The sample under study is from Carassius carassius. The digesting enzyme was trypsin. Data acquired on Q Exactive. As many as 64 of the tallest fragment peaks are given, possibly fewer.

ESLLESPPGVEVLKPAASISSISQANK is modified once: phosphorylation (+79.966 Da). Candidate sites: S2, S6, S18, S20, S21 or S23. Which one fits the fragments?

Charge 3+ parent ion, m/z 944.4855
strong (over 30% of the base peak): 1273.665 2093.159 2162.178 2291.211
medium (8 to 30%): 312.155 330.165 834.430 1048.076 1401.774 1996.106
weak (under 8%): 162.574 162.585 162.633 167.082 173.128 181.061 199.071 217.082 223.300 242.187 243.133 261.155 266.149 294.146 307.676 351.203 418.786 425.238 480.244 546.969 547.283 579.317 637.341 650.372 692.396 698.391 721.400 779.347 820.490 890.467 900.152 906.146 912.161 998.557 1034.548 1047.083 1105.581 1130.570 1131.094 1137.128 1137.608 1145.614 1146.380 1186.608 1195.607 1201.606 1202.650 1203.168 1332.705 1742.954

With the modification at S6, the peptide reads ESLLES[Phospho]PPGVEVLKPAASISSISQANK. Modification at S6 explains b2 at 217.082 and b3 at 330.165; modification at S2 does not. Agreement with y13 at 1273.665, y20 at 1996.106 and y21 at 2093.159 is found for S6 but not for S18. The observation of y13 at 1273.665, y20 at 1996.106 and y21 at 2093.159 is consistent with S6 and inconsistent with S20.

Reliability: 99%
Ion assignments:
261.155: y2
547.283: y5
834.430: y8
1034.548: y10
1105.581: y11
1273.665: y13
637.341: y13(2+)
1401.774: y14
1742.954: y17
1996.106: y20
998.557: y20(2+)
2093.159: y21
1047.083: y21(2+)
217.082: b2
330.165: b3
1186.608: b23(2+)
2162.178: y22-H3PO4
2291.211: y23-H3PO4
1202.650: y24-H3PO4(2+)
199.071: b2-H2O
312.155: b3-H2O
425.238: b4-H2O
1332.705: b13-H3PO4
1137.608: b23-H3PO4(2+)
242.187: internal LK
243.133: internal LE
351.203: internal PPGV
480.244: internal PPGVE
579.317: internal PPGVEV